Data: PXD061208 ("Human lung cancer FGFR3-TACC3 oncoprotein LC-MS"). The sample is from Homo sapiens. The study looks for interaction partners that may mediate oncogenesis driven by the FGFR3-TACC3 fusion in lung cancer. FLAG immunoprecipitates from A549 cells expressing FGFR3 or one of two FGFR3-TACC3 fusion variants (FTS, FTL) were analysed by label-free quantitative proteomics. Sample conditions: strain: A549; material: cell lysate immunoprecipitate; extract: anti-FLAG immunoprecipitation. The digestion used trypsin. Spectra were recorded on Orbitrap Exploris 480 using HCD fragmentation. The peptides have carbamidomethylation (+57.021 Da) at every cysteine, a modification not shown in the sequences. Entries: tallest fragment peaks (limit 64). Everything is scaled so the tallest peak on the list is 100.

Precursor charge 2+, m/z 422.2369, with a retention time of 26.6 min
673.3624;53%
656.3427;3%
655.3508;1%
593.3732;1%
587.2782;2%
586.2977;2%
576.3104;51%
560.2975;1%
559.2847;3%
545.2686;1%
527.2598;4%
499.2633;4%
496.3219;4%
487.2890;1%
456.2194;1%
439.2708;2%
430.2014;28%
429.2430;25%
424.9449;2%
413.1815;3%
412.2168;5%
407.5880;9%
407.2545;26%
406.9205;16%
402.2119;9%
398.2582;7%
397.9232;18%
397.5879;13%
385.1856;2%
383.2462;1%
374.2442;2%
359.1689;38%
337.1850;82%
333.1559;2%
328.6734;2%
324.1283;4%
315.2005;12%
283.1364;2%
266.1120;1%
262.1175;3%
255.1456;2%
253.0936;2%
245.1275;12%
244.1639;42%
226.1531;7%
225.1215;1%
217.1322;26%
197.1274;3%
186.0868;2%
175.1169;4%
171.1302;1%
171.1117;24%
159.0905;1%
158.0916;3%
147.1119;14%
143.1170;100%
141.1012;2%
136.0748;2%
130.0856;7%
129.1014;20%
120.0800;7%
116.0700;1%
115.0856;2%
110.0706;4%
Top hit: AVPFNAPK
Probability correct: 99%
Not ruled out: none in contention
Modified residues: none
Chemical formula: C40H62N10O10
Calculated monoisotopic mass: 842.4650 Da
Precursor mass error: -6.9 ppm
Backbone bonds with an ion: 6 of 7
From protein: Coiled-coil domain-containing protein 124 (CCDC124, Q96CT7)
Protein positions: 216-223
Precursor neutral mass: 842.459 Da
Matched peaks:
673.3624;53% (y6+)
656.3427;3% (y6-NH3+)
655.3508;1% (none)
593.3732;1% (none)
587.2782;2% (none)
586.2977;2% (none)
576.3104;51% (y5+)
560.2975;1% (none)
559.2847;3% (y5-NH3+)
545.2686;1% (none)
527.2598;4% (PFNAP internal)
499.2633;4% (none)
496.3219;4% (none)
487.2890;1% (none)
456.2194;1% (none)
439.2708;2% (none)
430.2014;28% (none)
429.2430;25% (y4+)
424.9449;2% (none)
413.1815;3% (none)
412.2168;5% (y4-NH3+)
407.5880;9% (none)
407.2545;26% (none)
406.9205;16% (none)
402.2119;9% (none)
398.2582;7% (none)
397.9232;18% (none)
397.5879;13% (none)
385.1856;2% (none)
383.2462;1% (none)
374.2442;2% (none)
359.1689;38% (PFN internal)
337.1850;82% (y6++)
333.1559;2% (FNA internal)
328.6734;2% (y6-NH3++)
324.1283;4% (none)
315.2005;12% (y3+)
283.1364;2% (NAP internal)
266.1120;1% (none)
262.1175;3% (FN internal)
255.1456;2% (none)
253.0936;2% (none)
245.1275;12% (PF internal)
244.1639;42% (y2+)
226.1531;7% (y2-H2O+)
225.1215;1% (none)
217.1322;26% (PF-CO internal)
197.1274;3% (VP internal)
186.0868;2% (NA internal)
175.1169;4% (none)
171.1302;1% (none)
171.1117;24% (b2+)
159.0905;1% (none)
158.0916;3% (NA-CO internal)
147.1119;14% (y1+)
143.1170;100% (a2+)
141.1012;2% (none)
136.0748;2% (none)
130.0856;7% (y1-NH3+)
129.1014;20% (y1-H2O+)
120.0800;7% (imm F)
116.0700;1% (none)
115.0856;2% (none)
110.0706;4% (none)